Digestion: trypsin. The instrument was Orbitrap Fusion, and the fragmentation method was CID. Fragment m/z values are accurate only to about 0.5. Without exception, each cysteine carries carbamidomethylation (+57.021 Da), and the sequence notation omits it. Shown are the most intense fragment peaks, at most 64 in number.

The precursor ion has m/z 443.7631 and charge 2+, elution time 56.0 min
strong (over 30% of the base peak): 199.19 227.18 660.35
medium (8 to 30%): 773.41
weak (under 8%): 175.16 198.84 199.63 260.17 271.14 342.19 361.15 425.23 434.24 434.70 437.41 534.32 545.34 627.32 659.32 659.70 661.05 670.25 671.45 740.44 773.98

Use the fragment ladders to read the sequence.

Since the precursor at m/z 443.7631 has charge 2+, its neutral mass is 885.512 Da.

The y-ion series, read from the C-terminus, with a start of 19.018 (water plus a proton):
y2 260.17: +241.15 = a gap, perhaps K/Q + L/I
y 545.34: +285.17 = a gap, perhaps E + R, or V + W
y 660.35: +115.01 = D
y 773.41: +113.06 = L/I
From: last y ion; to: whole peptide (MH+); difference: 113.11 = L/I

b ladder (N-terminus first), start = proton (1.007):
b2 227.18: +226.17 = a gap, perhaps E + P, or L/I + L/I
b 627.32: +400.14 = a stretch that the mass alone does not identify
b 740.44: +113.12 = L/I
MH+ - H2O - last b ion: 128.07 = K/Q

So far the sequence reads LLD[gap 285.17]L(K/Q), with masses in place of the unread parts. Leu and Ile weigh the same, so both are written L.

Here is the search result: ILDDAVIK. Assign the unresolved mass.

285.17 Da is DAV, whose residues add up to 285.132.
Calculated mass 885.517 Da; observed 885.512 Da.

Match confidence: good, 95%
Assigned peaks: 199.19 a2, 227.18 b2, 260.17 y2, 434.70 precursor-H2O(2+), 545.34 y5, 627.32 b6, 660.35 y6, 740.44 b7, 773.41 y7